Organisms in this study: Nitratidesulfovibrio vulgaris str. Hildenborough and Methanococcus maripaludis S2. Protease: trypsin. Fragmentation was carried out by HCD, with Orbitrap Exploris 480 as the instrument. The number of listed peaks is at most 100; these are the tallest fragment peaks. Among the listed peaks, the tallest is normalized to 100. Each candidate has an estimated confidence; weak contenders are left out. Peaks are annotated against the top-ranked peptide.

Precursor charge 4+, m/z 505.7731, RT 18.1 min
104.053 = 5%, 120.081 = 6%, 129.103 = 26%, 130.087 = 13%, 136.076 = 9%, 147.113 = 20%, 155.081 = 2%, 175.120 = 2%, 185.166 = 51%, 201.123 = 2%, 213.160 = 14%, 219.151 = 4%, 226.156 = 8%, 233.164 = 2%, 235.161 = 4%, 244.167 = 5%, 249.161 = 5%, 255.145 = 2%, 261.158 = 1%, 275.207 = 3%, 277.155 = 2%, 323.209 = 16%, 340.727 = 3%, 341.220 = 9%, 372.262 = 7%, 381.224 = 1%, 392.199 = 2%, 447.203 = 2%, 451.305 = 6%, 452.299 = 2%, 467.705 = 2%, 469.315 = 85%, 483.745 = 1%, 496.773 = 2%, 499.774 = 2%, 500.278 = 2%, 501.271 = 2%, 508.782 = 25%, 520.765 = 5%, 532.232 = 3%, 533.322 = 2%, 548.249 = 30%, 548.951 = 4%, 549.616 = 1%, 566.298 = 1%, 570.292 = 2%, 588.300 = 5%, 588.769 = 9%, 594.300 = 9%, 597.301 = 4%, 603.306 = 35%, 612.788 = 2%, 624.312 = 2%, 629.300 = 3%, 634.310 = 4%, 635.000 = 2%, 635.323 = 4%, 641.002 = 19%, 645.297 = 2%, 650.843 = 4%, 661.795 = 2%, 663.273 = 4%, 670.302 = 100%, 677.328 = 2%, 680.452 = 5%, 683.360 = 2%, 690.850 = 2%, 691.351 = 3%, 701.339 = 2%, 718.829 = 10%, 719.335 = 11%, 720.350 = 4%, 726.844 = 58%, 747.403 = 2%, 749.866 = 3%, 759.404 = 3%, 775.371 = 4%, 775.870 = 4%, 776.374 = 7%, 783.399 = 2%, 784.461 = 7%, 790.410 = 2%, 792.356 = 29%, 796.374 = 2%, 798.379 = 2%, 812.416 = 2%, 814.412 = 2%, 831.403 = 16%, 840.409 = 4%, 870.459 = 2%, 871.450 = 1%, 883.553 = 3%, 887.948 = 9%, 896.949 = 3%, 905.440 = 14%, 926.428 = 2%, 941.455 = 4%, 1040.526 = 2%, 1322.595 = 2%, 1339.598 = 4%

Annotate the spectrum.
120.08 -> immonium F, 129.10 -> y1-H2O, 130.09 -> y1-NH3, 136.08 -> immonium Y, 147.11 -> y1, 185.17 -> a2, 213.16 -> b2, 235.16 -> y4^2, 275.21 -> y2, 323.21 -> PPK internal, 372.26 -> y3, 451.31 -> y4-H2O, 469.32 -> y4, 499.77 -> y8-H2O^2, 501.27 -> precursor-H2O^4, 508.78 -> y8^2, 548.25 -> DFRE internal, 548.95 -> y13^3, 566.30 -> y9^2, 603.31 -> y14^3, 641.00 -> y15^3, 776.37 -> b12^2, 814.41 -> y13-NH3^2

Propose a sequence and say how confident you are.
VLYIERDDFREDPPKK
Confidence: 99%
Lower-ranked matches: none in contention